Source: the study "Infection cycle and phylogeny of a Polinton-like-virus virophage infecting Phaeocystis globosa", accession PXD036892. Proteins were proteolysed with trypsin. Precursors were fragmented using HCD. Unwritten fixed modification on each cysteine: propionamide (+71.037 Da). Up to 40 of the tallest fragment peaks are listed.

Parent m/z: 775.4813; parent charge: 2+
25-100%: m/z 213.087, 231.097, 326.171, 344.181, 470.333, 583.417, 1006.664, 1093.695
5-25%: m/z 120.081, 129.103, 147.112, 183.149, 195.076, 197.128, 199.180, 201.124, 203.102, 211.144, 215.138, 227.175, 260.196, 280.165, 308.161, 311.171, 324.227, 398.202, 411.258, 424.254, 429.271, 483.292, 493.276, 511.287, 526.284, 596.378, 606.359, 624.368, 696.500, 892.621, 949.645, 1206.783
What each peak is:
* 470.33 = y4+
* 326.17 = b3-H2O+
* 1093.70 = y11+
* 213.09 = b2-H2O+
* 344.18 = b3+
* 1006.66 = y10+
* 583.42 = y5+
* 231.10 = b2+
* 892.62 = y8+
* 1206.78 = y12+
* 199.18 = internal LI-CO
* 696.50 = y6+
* 949.65 = y9+
* 260.20 = y2+
* 324.23 = internal ILP
* 201.12 = internal IS
* 211.14 = internal LP
* 215.14 = internal TL
* 203.10 = a2+
* 147.11 = y1+
* 129.10 = y1-H2O+
* 197.13 = internal PV
* 526.28 = b5-H2O+
* 227.18 = internal LI
* 311.17 = internal GGPV
* 183.15 = internal LP-CO
Top hit: ETLISGGPVILPLLK
Chance of being right: 0.99
Mods: none; Elemental formula: C73H128N16O20; Monoisotopic mass: 1548.9491 Da; Precursor mass error: -0.7 ppm; Cleavages seen: 11 of 14; Protein match: 1-deoxy-D-xylulose 5-phosphate reductoisomerase, apicoplastic (PANT1444_LOCUS19173, A0A7S0I114); Residues: 328-342; Observed mass: 1548.948 Da